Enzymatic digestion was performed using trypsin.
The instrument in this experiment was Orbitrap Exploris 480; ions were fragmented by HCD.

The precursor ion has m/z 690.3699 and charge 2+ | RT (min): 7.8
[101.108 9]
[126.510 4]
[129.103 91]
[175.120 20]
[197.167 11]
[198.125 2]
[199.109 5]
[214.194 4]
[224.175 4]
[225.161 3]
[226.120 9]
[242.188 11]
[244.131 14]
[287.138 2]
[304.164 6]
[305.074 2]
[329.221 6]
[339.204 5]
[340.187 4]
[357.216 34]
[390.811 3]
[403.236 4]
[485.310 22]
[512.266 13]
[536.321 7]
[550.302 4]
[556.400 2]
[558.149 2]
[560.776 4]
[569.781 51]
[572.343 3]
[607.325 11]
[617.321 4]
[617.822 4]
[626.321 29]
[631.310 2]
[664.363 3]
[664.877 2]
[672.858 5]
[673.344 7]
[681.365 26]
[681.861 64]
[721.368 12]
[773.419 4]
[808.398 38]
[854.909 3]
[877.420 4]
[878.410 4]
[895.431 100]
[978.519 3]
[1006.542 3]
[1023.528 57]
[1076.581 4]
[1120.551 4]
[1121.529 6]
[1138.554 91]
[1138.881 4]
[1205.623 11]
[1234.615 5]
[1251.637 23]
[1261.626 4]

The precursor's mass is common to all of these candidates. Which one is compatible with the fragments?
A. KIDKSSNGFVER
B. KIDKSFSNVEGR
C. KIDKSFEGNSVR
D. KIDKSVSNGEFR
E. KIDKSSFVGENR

A, which is KIDKSSNGFVER. Counting the matched b and y ions gives 21 for A, 14 for B, 14 for C, 14 for D and 15 for E.

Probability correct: 99%
Labelled peaks: {"y(1)": 175.120, "y(2)": 304.164, "y(3)": 403.236, "y(4)": 550.302, "y(5)": 607.325, "y(6)": 721.368, "y(7)": 808.398, "y(8)": 895.431, "y(9)": 1023.528, "y(9)(2+)": 512.266, "y(10)": 1138.554, "y(10)(2+)": 569.781, "y(11)": 1251.637, "y(11)(2+)": 626.321, "b(2)": 242.188, "b(3)": 357.216, "b(4)": 485.310, "b(5)": 572.343, "b(7)": 773.419, "b(10)": 1076.581, "b(11)": 1205.623, "y(2)-NH3": 287.138, "y(8)-H2O": 877.420, "y(8)-NH3": 878.410, "y(10)-H2O": 1120.551, "y(10)-NH3": 1121.529, "y(10)-H2O(2+)": 560.776, "y(11)-NH3": 1234.615, "y(11)-H2O(2+)": 617.321, "b(2)-H2O": 224.175, "b(2)-NH3": 225.161, "b(3)-H2O": 339.204, "b(3)-NH3": 340.187, "a(1)": 101.108, "a(2)": 214.194, "a(3)": 329.221, "precursor-H2O(2+)": 681.365, "precursor-NH3(2+)": 681.861, "internal-DK": 244.131, "y(11)-H2O(2+)+i": 617.822}